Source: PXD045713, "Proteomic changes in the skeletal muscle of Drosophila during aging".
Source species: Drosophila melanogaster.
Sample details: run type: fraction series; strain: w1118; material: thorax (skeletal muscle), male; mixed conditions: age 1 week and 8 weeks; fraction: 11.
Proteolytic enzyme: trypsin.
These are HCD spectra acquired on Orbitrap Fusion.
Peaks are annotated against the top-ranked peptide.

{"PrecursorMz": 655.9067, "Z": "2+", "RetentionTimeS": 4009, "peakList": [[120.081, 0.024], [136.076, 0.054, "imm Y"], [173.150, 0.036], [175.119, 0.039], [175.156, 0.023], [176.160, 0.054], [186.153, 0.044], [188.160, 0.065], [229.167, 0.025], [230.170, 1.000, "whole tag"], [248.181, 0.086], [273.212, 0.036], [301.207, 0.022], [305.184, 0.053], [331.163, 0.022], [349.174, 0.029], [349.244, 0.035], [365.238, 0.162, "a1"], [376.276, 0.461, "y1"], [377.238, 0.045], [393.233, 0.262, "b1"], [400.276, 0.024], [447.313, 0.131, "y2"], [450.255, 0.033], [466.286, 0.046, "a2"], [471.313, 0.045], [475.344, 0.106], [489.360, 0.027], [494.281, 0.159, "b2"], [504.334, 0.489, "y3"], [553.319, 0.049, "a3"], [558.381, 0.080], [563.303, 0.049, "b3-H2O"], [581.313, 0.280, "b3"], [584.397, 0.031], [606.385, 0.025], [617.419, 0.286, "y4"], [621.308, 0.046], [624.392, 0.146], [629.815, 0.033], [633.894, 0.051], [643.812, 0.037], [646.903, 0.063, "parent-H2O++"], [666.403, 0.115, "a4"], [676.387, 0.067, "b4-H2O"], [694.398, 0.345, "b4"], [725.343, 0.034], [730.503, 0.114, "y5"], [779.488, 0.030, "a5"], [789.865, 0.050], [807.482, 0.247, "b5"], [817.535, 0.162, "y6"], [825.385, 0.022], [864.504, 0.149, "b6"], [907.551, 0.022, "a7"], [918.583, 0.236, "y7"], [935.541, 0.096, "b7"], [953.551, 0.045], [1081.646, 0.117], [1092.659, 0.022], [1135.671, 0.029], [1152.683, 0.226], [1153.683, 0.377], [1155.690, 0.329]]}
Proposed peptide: [+229.1629]-YTSLLGAK[+229.1629]
Confidence: confident
Not ruled out: n/a
Formula: C55[13C]8H105N11[15N]2O16
Calculated mass: 1309.8011 Da
Cleavages seen: 7 of 7
Protein match: Neprilysin-like 21 (Nepl21, Q9Y136)
Position in protein: 464-471
Taxon: Drosophila melanogaster
Residues whose order the peaks leave open: none